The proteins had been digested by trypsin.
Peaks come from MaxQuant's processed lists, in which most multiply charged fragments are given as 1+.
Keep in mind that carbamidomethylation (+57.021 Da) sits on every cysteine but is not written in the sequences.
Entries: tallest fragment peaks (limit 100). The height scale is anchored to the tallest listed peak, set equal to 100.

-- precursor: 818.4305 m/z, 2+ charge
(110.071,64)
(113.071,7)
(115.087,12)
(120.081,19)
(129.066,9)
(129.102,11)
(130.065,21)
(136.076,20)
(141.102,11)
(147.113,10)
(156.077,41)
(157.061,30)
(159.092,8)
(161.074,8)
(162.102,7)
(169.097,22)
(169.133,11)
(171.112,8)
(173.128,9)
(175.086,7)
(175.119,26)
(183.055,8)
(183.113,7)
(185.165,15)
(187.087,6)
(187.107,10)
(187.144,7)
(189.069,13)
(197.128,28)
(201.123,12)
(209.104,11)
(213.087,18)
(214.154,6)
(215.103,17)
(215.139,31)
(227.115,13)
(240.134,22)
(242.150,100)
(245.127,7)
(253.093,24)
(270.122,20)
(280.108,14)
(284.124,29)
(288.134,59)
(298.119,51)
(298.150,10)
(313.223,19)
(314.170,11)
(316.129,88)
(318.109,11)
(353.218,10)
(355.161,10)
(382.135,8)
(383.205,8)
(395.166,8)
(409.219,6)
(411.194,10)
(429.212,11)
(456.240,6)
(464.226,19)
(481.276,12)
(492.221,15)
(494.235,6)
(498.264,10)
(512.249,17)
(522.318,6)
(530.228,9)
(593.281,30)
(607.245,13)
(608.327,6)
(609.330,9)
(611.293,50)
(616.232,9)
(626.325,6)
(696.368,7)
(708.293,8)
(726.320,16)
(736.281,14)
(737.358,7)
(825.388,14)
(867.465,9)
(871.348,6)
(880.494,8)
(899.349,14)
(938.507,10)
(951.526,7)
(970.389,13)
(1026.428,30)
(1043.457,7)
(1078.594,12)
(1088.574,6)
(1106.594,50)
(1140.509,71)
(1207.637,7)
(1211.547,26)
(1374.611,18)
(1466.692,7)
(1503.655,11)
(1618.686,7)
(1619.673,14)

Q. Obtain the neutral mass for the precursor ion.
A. 1634.846 Da, calculated as (m/z − 1.00728) × 2.

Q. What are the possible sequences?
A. {"EWLTPAALQQSLAAH": "firm"}

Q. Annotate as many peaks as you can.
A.
b2 316.129
Imm-H 110.071
a2 288.134
b2-H2O 298.119
y11 1106.594
y1 156.077
int PAA 240.134
b4-H2O 512.249
y2 227.115
int PAALQ 481.276
b3 429.212
y2-H2O 209.104
y5 498.264
y9 938.507
y3 298.150
int PAAL 353.218
int PAALQQ 609.330
y8 867.465
Imm-W 159.092
y12 1207.637
y7-NH3 737.358
y11-H2O 1088.574
y6 626.325

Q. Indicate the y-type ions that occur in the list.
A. y1, y2, y3, y5, y6, y8, y9, y11 and y12.

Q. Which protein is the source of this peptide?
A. Deubiquitinase DESI2 isoform X1 (LOC118276741, A0A9R0DY42, Spodoptera frugiperda), residues 216 to 230; it is shared, with other genes numbering 2.

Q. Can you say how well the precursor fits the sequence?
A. By calculation the m/z is 818.4281, which means an error of +2.9 ppm.